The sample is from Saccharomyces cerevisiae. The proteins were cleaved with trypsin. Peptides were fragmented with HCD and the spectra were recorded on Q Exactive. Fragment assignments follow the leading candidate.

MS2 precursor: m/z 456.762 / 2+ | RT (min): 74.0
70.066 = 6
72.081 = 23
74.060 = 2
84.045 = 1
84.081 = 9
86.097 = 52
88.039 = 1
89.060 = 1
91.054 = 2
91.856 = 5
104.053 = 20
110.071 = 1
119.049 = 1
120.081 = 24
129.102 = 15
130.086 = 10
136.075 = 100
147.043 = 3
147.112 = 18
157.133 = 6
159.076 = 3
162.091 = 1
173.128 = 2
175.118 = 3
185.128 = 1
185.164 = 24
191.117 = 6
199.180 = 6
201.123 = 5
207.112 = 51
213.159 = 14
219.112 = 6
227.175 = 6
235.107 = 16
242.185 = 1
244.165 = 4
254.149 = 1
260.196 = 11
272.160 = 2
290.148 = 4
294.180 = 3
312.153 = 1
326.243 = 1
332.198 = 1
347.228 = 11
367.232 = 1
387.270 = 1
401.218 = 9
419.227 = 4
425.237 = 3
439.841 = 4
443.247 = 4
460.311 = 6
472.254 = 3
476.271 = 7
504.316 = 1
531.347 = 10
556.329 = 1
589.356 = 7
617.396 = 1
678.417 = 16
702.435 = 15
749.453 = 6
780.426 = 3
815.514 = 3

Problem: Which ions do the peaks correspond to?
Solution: 147.112 y_1 +K; 260.196 y_2 +I; 347.228 y_3 +S; 460.311 y_4 +I; 531.347 y_5 +A; 678.417 y_6 +F; 749.453 y_7 +A; 235.107 b_2 +YA; 129.102 y_1-H2O; 130.086 y_1-NH3; 242.185 y_2-H2O; 207.112 a_2; 157.133 internal AI-CO; 173.128 internal IS-CO; 185.128 internal AI; 191.117 internal AF-CO; 201.123 internal IS; 219.112 internal AF; 254.149 internal AIS-H2O; 272.160 internal AIS; 290.148 internal AFA; 332.198 internal FAI; 419.227 internal FAIS; 84.081 imm. K-NH3; 86.097 imm. L/I; 120.081 imm. F; 136.075 imm. Y

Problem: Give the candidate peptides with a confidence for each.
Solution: YAFAISIK [0.99]